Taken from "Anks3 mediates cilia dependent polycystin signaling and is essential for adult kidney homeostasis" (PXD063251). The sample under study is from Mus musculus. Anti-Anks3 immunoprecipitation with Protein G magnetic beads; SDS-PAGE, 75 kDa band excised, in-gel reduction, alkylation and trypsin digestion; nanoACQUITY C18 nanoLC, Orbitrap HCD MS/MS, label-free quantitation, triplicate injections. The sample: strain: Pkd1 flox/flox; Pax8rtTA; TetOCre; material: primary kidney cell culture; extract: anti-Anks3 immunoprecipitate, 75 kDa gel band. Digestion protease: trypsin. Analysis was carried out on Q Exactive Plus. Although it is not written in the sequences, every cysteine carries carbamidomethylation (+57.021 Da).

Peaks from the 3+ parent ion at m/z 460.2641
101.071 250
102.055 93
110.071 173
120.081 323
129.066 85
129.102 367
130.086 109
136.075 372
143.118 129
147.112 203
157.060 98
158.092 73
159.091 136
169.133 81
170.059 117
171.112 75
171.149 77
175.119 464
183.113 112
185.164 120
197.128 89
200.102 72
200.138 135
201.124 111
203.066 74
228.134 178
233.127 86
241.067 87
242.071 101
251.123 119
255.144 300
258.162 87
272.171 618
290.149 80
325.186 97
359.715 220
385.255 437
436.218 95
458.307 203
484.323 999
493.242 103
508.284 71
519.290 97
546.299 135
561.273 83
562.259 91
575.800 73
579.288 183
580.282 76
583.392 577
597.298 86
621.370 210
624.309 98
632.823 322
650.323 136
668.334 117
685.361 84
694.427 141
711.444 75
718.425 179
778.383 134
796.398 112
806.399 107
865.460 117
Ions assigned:
- a1, 101.071
- y1-NH3, 158.092
- int. PV-CO, 169.133
- y1, 175.119
- int. PV, 197.128
- int. AQ, 200.102
- int. VQ-CO, 200.138
- int. VQ, 228.134
- y2-NH3, 255.144
- y2, 272.171
- b3, 325.186
- y3, 385.255
- b4-NH3, 436.218
- y4, 484.323
- b5-NH3, 493.242
- y10-NH3++, 519.290
- b6-H2O, 579.288
- y5, 583.392
- b6, 597.298
- b7-H2O, 650.323
- b7, 668.334
- y6-NH3, 694.427
- y6, 711.444
- b8-H2O, 778.383
- b8, 796.398
Suggested sequence: QPVQGSAQVVIPR
ID confidence: 99%
Formula: C60H103N19O18; Calculated mass: 1377.7728 Da; Mass error: -1.7 ppm; Share of listed intensity explained: 51%; Observed mass: 1377.770 Da; Stretches of unproven order: Q1-V3, Q4-S6